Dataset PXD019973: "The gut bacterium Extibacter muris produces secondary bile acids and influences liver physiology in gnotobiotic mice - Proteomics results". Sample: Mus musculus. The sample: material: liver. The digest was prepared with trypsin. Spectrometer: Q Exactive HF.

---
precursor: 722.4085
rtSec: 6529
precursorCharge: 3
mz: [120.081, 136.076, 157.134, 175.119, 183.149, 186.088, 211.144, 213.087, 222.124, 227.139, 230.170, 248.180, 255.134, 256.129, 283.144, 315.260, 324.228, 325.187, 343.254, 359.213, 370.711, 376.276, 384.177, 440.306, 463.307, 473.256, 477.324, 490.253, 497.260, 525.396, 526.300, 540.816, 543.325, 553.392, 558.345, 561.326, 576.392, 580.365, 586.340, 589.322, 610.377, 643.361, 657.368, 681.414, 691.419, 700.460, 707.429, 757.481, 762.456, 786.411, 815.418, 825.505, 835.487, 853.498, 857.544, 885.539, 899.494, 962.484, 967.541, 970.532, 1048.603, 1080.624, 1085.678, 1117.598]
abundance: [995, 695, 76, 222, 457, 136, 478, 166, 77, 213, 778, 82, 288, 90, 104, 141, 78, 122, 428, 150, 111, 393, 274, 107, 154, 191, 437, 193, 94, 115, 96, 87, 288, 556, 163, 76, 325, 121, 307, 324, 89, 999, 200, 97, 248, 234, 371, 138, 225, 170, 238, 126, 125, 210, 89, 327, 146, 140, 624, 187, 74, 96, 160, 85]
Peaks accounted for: y1 +R at 175.119, y5 at 543.325, y6 +N at 657.368, y7 +E at 786.411, y8 +L at 899.494, y9 +A at 970.532, y10 +F at 1117.598, b1 +(tmt)-L at 343.254, b2 +P at 440.306, b3 +I at 553.392, b4 +F at 700.460, b5 +G at 757.481, b6 +Q at 885.539, b7 +Y at 1048.603, y5-NH3 at 526.300, a1 at 315.260, a3 at 525.396, a6 at 857.544, int PGT at 256.129, imm. F at 120.081, imm. Y at 136.076, tag ion at 230.170
Leading candidate: (tmt)-LPIFGQYFALENPGTIR (confidence 0.90)
PTMs: a TMT 6/10/11-plex tag on the N-terminus
Monoisotopic mass: 2164.1884 Da
Explained intensity: 40%
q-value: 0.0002
Protein: Mitochondrial amidoxime-reducing component 1 (Mtarc1, Q9CW42)
Position in protein: 314-330
Species: Mus musculus
Probable second peptide in the scan: (tmt)-EGGLGPLNIPLLADVTK(tmt) [z=3] - y1 at 376.276, b3 at 473.256, y2 at 477.324, y3 at 576.392, b4 at 586.340, b5 at 643.361, y4 at 691.419, y5 at 762.456, b7 at 853.498, b8 at 967.541, b9 at 1080.624, y8 at 1085.678